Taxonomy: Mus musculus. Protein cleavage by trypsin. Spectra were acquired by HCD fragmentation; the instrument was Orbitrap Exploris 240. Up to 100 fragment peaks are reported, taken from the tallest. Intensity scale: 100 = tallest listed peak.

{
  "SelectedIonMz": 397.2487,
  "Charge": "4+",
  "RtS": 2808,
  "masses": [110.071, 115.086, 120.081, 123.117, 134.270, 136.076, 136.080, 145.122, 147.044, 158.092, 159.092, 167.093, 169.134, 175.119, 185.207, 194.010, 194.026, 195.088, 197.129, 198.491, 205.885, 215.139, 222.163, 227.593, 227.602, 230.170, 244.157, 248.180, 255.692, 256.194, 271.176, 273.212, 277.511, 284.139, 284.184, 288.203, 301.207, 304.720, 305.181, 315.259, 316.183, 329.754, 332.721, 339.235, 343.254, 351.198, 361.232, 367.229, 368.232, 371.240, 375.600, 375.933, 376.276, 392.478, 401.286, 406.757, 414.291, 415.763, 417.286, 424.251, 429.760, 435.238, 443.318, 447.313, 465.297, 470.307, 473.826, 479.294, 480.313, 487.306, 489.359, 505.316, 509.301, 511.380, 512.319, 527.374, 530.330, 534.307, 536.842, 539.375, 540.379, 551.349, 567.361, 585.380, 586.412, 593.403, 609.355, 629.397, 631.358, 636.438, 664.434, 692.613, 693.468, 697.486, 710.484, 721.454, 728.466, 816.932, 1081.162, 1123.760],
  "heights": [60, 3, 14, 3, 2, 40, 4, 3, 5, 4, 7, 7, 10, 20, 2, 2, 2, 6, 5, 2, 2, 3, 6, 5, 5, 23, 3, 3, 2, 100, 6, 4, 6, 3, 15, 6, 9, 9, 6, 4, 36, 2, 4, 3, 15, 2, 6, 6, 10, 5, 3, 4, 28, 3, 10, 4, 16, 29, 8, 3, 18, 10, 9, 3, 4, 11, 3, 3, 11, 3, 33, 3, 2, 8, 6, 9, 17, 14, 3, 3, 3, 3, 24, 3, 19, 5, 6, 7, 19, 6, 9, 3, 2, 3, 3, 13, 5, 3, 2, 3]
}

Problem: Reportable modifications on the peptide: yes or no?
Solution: Yes, namely a TMT 6/10/11-plex tag on the N-terminus.

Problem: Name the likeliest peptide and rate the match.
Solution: [TMT6plex]-ALLHGHVVELLR
Chance of being right: 99%
Alternative assignments: nothing close

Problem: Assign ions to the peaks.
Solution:
110.071,Imm-H
158.092,y1-NH3
175.119,y1
230.170,whole tag
271.176,y2-NH3
273.212,a1
288.203,y2
301.207,b1
332.721,b4^2
361.232,b5^2
401.286,y3
414.291,b2
429.760,b6^2
479.294,b7^2
512.319,y4-H2O
527.374,b3
530.330,y4
629.397,y5
636.438,a4
664.434,b4
721.454,b5
728.466,y6

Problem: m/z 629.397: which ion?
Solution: m/z 629.397, ion y5, the last 5 residues (VELLR), charge 1+.